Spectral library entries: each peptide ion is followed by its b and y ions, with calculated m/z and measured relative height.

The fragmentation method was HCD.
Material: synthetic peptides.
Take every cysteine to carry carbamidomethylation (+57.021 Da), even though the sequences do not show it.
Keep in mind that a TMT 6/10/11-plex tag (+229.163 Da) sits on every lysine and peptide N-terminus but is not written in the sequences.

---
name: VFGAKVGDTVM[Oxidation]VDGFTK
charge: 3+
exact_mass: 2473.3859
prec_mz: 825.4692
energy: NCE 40
mz_array: [329.239, 376.276, 476.307, 477.323, 481.315, 530.850, 533.328, 559.360, 604.366, 616.874, 624.392, 667.398, 681.413, 716.932, 790.450, 796.440, 839.984, 895.509, 897.497, 926.008, 961.624, 1060.692, 1232.740, 1333.788]
intensity_array: [42.99, 50.00, 14.00, 32.01, 15.00, 9.00, 13.00, 6.00, 11.00, 100.00, 8.00, 29.00, 74.02, 18.01, 6.00, 30.00, 1.00, 13.00, 3.00, 2.00, 7.00, 4.00, 10.00, 4.00]
ann: ["b1", "y1", "b2", "y2", "b5(2+)", "b6(2+)", "b3", "b7(2+)", "b4", "b8(2+)", "y3", "b9(2+)", "y4", "b10(2+)", "b11(2+)", "y5", "b12(2+)", "y6", "b13(2+)", "b14(2+)", "b5", "b6", "b8", "b9"]

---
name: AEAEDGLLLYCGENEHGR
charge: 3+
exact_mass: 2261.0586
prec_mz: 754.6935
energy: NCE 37
mz_array: [175.119, 232.140, 301.207, 369.199, 399.678, 430.250, 479.693, 498.242, 501.287, 561.225, 612.285, 617.767, 630.330, 741.327, 745.357, 798.349, 802.378, 915.462, 958.380, 1028.546, 1121.443, 1141.630, 1234.527, 1304.694, 1347.611]
intensity_array: [6.00, 10.00, 4.00, 18.01, 2.00, 9.00, 8.00, 5.00, 12.00, 5.00, 13.00, 2.00, 11.00, 5.00, 23.00, 35.01, 100.00, 93.02, 46.00, 36.01, 46.00, 7.00, 22.00, 1.00, 5.00]
ann: ["y1", "y2", "b1", "y3", "y7(2+)", "b2", "y8(2+)", "y4", "b3", "y9(2+)", "y5", "y10(2+)", "b4", "y6", "b5", "y7", "b6", "b7", "y8", "b8", "y9", "b9", "y10", "b10", "y11"]

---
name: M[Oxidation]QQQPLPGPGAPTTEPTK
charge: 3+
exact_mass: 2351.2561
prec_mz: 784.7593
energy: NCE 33
mz_array: [287.692, 376.276, 377.206, 477.323, 501.787, 505.264, 537.306, 574.376, 614.343, 633.323, 642.854, 691.380, 703.419, 761.381, 796.448, 804.466, 858.434, 905.514, 971.518, 1002.567, 1073.604, 1125.592, 1130.625, 1227.678, 1350.704, 1381.752]
intensity_array: [9.00, 16.00, 5.00, 4.00, 18.01, 5.00, 2.00, 100.00, 18.01, 15.00, 4.00, 42.99, 15.00, 56.98, 2.00, 18.99, 4.00, 6.00, 66.99, 71.00, 4.00, 6.00, 3.00, 5.00, 4.00, 13.00]
ann: ["y3(2+)", "y1", "b1", "y2", "y7(2+)", "b2", "y8(2+)", "y3", "y10(2+)", "b3", "y11(2+)", "y12(2+)", "y4", "b4", "y14(2+)", "y5", "b5", "y6", "b6", "y7", "y8", "b8", "y9", "y10", "b11", "y12"]

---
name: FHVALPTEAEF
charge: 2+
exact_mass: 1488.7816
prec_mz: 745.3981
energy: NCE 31
mz_array: [166.086, 295.129, 377.239, 399.247, 447.774, 498.297, 514.298, 562.819, 598.337, 613.366, 684.403, 693.309, 797.487, 806.393, 995.588, 1124.630, 1195.667]
intensity_array: [6.00, 2.00, 3.00, 15.00, 3.00, 5.00, 10.00, 15.00, 12.00, 18.01, 52.00, 13.00, 100.00, 1.00, 3.00, 7.00, 4.00]
ann: ["y1", "y2", "b1", "b5(2+)", "b6(2+)", "b7(2+)", "b2", "b8(2+)", "b9(2+)", "b3", "b4", "y6", "b5", "y7", "b7", "b8", "b9"]

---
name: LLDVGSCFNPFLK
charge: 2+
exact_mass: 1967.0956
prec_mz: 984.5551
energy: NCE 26
mz_array: [343.254, 376.276, 456.338, 489.360, 571.365, 636.428, 670.434, 727.455, 733.481, 813.432, 814.487, 847.524, 974.518, 994.592, 1121.586, 1154.623, 1235.629, 1241.655, 1298.677, 1397.745, 1479.750, 1512.772, 1592.834, 1625.856]
intensity_array: [37.99, 60.01, 30.00, 18.99, 100.00, 3.00, 38.99, 12.00, 54.98, 2.00, 10.00, 15.00, 8.00, 8.00, 11.00, 8.00, 30.00, 7.00, 25.00, 31.01, 6.00, 11.00, 10.00, 8.00]
ann: ["b1", "y1", "b2", "y2", "b3", "y3", "b4", "b5", "y4", "y12(2+)", "b6", "y5", "b7", "y6", "b8", "y7", "b9", "y8", "y9", "y10", "b11", "y11", "b12", "y12"]

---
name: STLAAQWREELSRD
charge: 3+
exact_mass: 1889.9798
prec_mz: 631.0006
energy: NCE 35
mz_array: [134.045, 290.146, 317.202, 377.178, 418.250, 452.728, 490.262, 531.334, 545.767, 572.327, 602.371, 619.305, 636.849, 645.315, 673.408, 680.834, 701.370, 737.376, 748.347, 757.912, 787.900, 801.467]
intensity_array: [14.00, 7.00, 12.00, 15.00, 25.00, 7.00, 37.01, 42.99, 8.00, 26.00, 100.00, 30.00, 9.00, 7.00, 60.99, 12.00, 64.01, 15.00, 45.00, 42.99, 20.00, 62.99]
ann: ["y1", "y2", "b1", "y3", "b2", "y7(2+)", "y4", "b3", "y8(2+)", "b8(2+)", "b4", "y5", "b9(2+)", "y10(2+)", "b5", "y11(2+)", "b10(2+)", "y12(2+)", "y6", "b11(2+)", "y13(2+)", "b6"]

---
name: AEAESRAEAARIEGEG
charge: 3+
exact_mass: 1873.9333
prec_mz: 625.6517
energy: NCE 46
mz_array: [205.082, 262.103, 301.207, 391.146, 430.250, 437.235, 472.754, 501.287, 504.230, 537.275, 572.793, 579.797, 608.312, 623.313, 630.330, 660.331, 717.362, 723.353, 731.368, 787.874, 802.405, 900.458, 931.448, 1002.485, 1215.617]
intensity_array: [6.12, 6.12, 37.74, 1.02, 100.00, 17.35, 3.06, 80.62, 2.04, 32.64, 26.54, 3.06, 22.45, 35.72, 68.36, 6.12, 13.27, 8.16, 14.28, 3.06, 35.72, 5.10, 19.38, 32.64, 2.04]
ann: ["y2", "y3", "b1", "y4", "b2", "b6(2+)", "b7(2+)", "b3", "y5", "b8(2+)", "b9(2+)", "y11(2+)", "b10(2+)", "y12(2+)", "b4", "y6", "b5", "y14(2+)", "y7", "y15(2+)", "y8", "b15(2+)", "y9", "y10", "b10"]

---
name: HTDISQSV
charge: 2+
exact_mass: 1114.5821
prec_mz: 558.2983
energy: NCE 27
mz_array: [118.086, 205.118, 333.177, 348.698, 367.229, 392.214, 420.209, 456.243, 468.277, 499.759, 583.304, 696.388, 783.420, 911.478, 998.510]
intensity_array: [8.00, 64.01, 13.00, 29.00, 4.00, 31.01, 10.00, 75.00, 5.00, 100.00, 34.01, 66.02, 50.00, 46.00, 4.00]
ann: ["y1", "y2", "y3", "b4(2+)", "b1", "b5(2+)", "y4", "b6(2+)", "b2", "b7(2+)", "b3", "b4", "b5", "b6", "b7"]

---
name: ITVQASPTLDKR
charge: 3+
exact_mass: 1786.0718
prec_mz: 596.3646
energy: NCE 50
mz_array: [175.119, 266.692, 324.206, 343.254, 431.271, 444.302, 479.798, 523.314, 532.377, 543.370, 647.404, 671.429, 742.466, 760.488, 829.498, 861.536, 958.588, 1027.599, 1045.620, 1116.657, 1244.716]
intensity_array: [54.98, 48.00, 2.00, 64.99, 1.00, 100.00, 2.00, 1.00, 52.98, 60.01, 4.00, 45.00, 14.00, 2.00, 5.00, 2.00, 7.00, 1.00, 4.00, 4.00, 2.00]
ann: ["y1", "y2(2+)", "y3(2+)", "b1", "y5(2+)", "b2", "y6(2+)", "y7(2+)", "y2", "b3", "y3", "b4", "b5", "y4", "b6", "y5", "y6", "b8", "y7", "y8", "y9"]

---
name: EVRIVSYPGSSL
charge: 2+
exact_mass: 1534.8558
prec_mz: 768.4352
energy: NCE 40
mz_array: [132.102, 219.134, 306.166, 359.213, 363.187, 457.287, 458.281, 460.240, 538.819, 587.345, 614.382, 615.856, 623.304, 659.372, 702.888, 727.466, 826.535, 913.567, 1076.630, 1177.658, 1230.704]
intensity_array: [56.59, 85.55, 14.48, 84.23, 3.95, 68.41, 50.00, 100.00, 47.36, 30.27, 38.16, 53.96, 9.21, 18.42, 7.89, 11.84, 14.48, 35.52, 30.27, 22.36, 9.21]
ann: ["y1", "y2", "y3", "b1", "y4", "b6(2+)", "b2", "y5", "b7(2+)", "b8(2+)", "b3", "b9(2+)", "y6", "b10(2+)", "b11(2+)", "b4", "b5", "b6", "b7", "y11", "b9"]

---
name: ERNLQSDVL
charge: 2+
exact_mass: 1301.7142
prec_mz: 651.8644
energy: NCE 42
mz_array: [132.102, 231.170, 359.213, 371.724, 435.753, 479.269, 515.314, 536.783, 586.317, 629.357, 742.441, 870.500, 944.516, 1072.558]
intensity_array: [4.00, 5.00, 3.00, 3.00, 11.00, 5.00, 3.00, 100.00, 3.00, 2.00, 3.00, 2.00, 1.00, 8.00]
ann: ["y1", "y2", "b1", "b4(2+)", "b5(2+)", "b6(2+)", "b2", "b7(2+)", "b8(2+)", "b3", "b4", "b5", "y8", "b7"]

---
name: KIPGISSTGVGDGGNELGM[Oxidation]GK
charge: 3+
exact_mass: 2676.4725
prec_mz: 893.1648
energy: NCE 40
mz_array: [290.670, 294.218, 350.760, 376.276, 399.286, 427.797, 433.297, 484.339, 527.855, 571.371, 580.333, 587.428, 621.895, 637.354, 650.405, 699.940, 700.512, 728.450, 750.438, 785.964, 814.475, 842.985, 854.586, 879.481, 900.007, 964.528, 967.670, 1054.703, 1107.567, 1141.734, 1242.782, 1299.804, 1398.872]
intensity_array: [2.00, 24.00, 29.00, 31.01, 3.00, 46.00, 58.01, 28.00, 37.99, 25.00, 4.00, 100.00, 17.00, 18.99, 36.01, 7.00, 50.00, 3.00, 5.00, 10.00, 2.00, 2.00, 14.00, 2.00, 3.00, 1.00, 10.00, 7.00, 2.00, 3.00, 3.00, 6.00, 2.00]
ann: ["y3(2+)", "b1(2+)", "b2(2+)", "y1", "b3(2+)", "b4(2+)", "y2", "b5(2+)", "b6(2+)", "b7(2+)", "y3", "b1", "b8(2+)", "y4", "b9(2+)", "b10(2+)", "b2", "b11(2+)", "y5", "b12(2+)", "b13(2+)", "b14(2+)", "b4", "y6", "b15(2+)", "b16(2+)", "b5", "b6", "y9", "b7", "b8", "b9", "b10"]

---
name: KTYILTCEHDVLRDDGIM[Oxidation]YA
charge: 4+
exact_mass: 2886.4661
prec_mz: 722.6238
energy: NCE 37
mz_array: [253.118, 294.218, 344.742, 400.154, 426.273, 482.815, 535.634, 539.357, 573.976, 587.428, 589.881, 606.999, 644.694, 669.896, 696.727, 734.418, 735.070, 773.412, 792.419, 802.947, 830.114, 860.461, 879.126, 909.995, 1168.567, 1188.125, 1244.667]
intensity_array: [27.37, 6.32, 3.16, 6.32, 17.90, 26.32, 9.47, 27.37, 25.27, 3.16, 17.90, 5.26, 2.11, 10.53, 5.26, 26.32, 6.32, 29.47, 100.00, 3.16, 33.69, 11.58, 8.42, 3.16, 3.16, 11.58, 3.16]
ann: ["y2", "b1(2+)", "b2(2+)", "y3", "b3(2+)", "b4(2+)", "b9(3+)", "b5(2+)", "b10(3+)", "b1", "b6(2+)", "b11(3+)", "b12(3+)", "b7(2+)", "b13(3+)", "b8(2+)", "b14(3+)", "b15(3+)", "b16(3+)", "b9(2+)", "b17(3+)", "b10(2+)", "b18(3+)", "b11(2+)", "y10", "b16(2+)", "b17(2+)"]